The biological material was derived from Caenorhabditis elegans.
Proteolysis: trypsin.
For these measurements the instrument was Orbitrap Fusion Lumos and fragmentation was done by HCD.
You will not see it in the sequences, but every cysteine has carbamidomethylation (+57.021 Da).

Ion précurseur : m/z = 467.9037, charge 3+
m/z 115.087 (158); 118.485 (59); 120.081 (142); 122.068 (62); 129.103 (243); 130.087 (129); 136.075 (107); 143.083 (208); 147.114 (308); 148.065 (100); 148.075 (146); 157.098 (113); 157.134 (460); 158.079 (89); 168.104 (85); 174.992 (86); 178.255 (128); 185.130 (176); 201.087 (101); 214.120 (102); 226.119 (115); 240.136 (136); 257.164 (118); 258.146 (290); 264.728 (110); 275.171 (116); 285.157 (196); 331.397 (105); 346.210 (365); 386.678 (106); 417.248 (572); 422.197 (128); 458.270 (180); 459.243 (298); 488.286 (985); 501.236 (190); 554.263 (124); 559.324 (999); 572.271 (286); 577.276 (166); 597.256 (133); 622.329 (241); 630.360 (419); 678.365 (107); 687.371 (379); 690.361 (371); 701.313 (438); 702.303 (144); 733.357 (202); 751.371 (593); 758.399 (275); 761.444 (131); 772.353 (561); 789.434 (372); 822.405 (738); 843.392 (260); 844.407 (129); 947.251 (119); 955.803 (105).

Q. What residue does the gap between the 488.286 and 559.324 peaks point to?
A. The residue matching the gap of 71.038 is alanine (A), residue mass 71.037.

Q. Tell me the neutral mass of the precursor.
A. The calculation (m/z − 1.00728) × 3 returns 1400.689 Da.

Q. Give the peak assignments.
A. {"147.114": "y1", "275.171": "y2", "346.210": "y3", "417.248": "y4", "488.286": "y5", "559.324": "y6", "630.360": "y7", "501.236": "b4", "572.271": "b5", "701.313": "b6", "772.353": "b7", "386.678": "b7(2+)", "843.392": "b8", "422.197": "b8(2+)", "129.103": "y1-H2O", "130.087": "y1-NH3", "257.164": "y2-H2O", "258.146": "y2-NH3", "226.119": "b2-NH3", "554.263": "b5-H2O", "115.087": "int(AA-CO)", "143.083": "int(AA)", "201.087": "int(EA)", "214.120": "int(AAA)", "285.157": "int(AAAA)"}

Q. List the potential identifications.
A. NKEEAEAAAAAAQK
Match probability: 99%